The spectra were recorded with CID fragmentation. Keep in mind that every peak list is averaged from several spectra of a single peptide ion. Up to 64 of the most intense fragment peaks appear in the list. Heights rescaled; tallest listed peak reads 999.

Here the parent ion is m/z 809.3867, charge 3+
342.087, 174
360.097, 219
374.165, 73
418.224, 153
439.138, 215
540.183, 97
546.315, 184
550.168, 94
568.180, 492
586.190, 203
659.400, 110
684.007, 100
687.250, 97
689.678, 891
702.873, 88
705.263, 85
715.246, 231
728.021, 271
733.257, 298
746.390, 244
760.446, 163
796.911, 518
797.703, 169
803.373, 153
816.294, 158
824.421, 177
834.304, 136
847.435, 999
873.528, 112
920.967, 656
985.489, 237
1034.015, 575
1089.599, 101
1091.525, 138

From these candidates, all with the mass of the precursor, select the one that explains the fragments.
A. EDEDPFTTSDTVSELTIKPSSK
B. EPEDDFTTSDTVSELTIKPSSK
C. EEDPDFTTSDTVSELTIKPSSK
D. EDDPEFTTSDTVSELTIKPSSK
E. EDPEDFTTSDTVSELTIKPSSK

D. b and y ions matched: 15 for A, 14 for B, 14 for C, 18 for D and 15 for E.

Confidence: near certain, 99%
Explained peaks: [(342.087, "b3-H2O"), (360.097, "b3"), (374.165, "internal PEF"), (418.224, "y4"), (439.138, "b4-H2O"), (546.315, "y5"), (568.180, "b5-H2O"), (586.190, "b5"), (659.400, "y6"), (689.678, "y19³⁺"), (702.873, "y13²⁺"), (705.263, "a6"), (715.246, "b6-H2O"), (728.021, "y20³⁺"), (733.257, "b6"), (746.390, "y14²⁺"), (760.446, "y7"), (796.911, "y15²⁺"), (803.373, "precursor-H2O³⁺"), (816.294, "b7-H2O"), (834.304, "b7"), (847.435, "y16²⁺"), (873.528, "y8"), (920.967, "y17²⁺"), (985.489, "y18²⁺"), (1034.015, "y19²⁺"), (1089.599, "y10"), (1091.525, "y20²⁺")]